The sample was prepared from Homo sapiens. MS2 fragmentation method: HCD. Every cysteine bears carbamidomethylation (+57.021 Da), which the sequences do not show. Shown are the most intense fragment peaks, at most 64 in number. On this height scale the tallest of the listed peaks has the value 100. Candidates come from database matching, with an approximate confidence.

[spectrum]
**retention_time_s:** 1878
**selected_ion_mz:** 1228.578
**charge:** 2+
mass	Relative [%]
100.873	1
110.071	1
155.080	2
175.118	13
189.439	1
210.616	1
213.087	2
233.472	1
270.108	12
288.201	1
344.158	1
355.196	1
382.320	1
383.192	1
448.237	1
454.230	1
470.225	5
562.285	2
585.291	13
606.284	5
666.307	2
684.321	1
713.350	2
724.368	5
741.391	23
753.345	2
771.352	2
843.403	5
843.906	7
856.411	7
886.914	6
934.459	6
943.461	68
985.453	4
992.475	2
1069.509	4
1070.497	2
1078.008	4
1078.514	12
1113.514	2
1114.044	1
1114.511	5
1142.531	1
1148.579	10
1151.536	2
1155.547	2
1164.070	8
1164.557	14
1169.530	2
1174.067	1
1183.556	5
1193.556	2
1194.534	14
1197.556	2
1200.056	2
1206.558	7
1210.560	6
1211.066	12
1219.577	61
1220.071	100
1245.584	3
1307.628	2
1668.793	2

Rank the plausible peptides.
ETAPGDISPYTIPEEDRHCIR (high)

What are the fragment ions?
110.071 = immonium H | 155.080 = int(PG) | 175.118 = y1 | 213.087 = b2-18 | 270.108 = int(PGD) | 288.201 = y2 | 383.192 = int(PGDI) | 448.237 = y3 | 470.225 = int(PGDIS) | 585.291 = y4 | 666.307 = b7-18 | 684.321 = b7 | 713.350 = y11^2 | 724.368 = y5-17 | 741.391 = y5 | 753.345 = b8-18 | 771.352 = b8 | 843.403 = y13^2 | 843.906 = y13^2+i | 856.411 = y6 | 886.914 = y14^2 | 934.459 = y15-18^2 | 943.461 = y15^2 | 985.453 = y7 | 992.475 = y16-17^2 | 1069.509 = y18-17^2 | 1078.008 = y18^2 | 1113.514 = y19^2 | 1114.511 = y8 | 1155.547 = y20-17^2 | 1164.070 = y20^2 | 1193.556 = y9-18 | 1194.534 = y9-17 | 1219.577 = p-18^2 | 1220.071 = p-17^2 | 1245.584 = b12 | 1307.628 = y10-17 | 1668.793 = y13-17

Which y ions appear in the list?
y1, y2, y3, y4, y5, y6, y7, y8, y11, y13, y14, y15, y18, y19 and y20.

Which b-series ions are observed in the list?
b7, b8 and b12.